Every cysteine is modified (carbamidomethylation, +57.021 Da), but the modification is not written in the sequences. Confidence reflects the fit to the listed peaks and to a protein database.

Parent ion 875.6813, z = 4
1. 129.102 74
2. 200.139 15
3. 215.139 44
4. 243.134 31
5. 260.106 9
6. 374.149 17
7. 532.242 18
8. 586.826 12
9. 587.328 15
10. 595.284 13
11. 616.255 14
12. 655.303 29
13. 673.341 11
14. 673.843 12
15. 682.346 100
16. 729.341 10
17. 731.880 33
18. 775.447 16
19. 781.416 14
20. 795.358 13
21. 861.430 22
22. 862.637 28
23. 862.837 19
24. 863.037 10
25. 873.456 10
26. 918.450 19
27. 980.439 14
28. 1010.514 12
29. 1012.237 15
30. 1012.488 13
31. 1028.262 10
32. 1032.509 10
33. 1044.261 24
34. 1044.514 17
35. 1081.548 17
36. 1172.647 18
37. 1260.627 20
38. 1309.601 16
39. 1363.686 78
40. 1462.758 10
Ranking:
1. IEPSSSHVAEGQTLDLNCVVPGQAHAQVTW[Trp->Kynurenin]HK, 35%
Precursor neutral mass: 3498.696 Da
Fragment matches: 129.102 y(1)-H2O, 215.139 a(2), 243.134 b(2), 260.106 internal-CV, 374.149 internal-NCV, 595.284 internal-PSSSHV, 673.341 y(12)-H2O 2+, 673.843 y(12)-H2O 2+ iso1, 682.346 y(12) 2+, 731.880 y(13) 2+, 781.416 y(14) 2+, 861.430 y(15) 2+, 873.456 y(7), 918.450 y(16) 2+, 1010.514 y(8), 1032.509 y(18) 2+, 1081.548 y(9), 1363.686 y(12), 1462.758 y(13)

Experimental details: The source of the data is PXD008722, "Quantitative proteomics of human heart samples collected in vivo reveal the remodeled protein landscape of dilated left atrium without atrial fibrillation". Species: Homo sapiens. Proteins were proteolysed with trypsin. MS/MS on Q Exactive, fragmentation by HCD.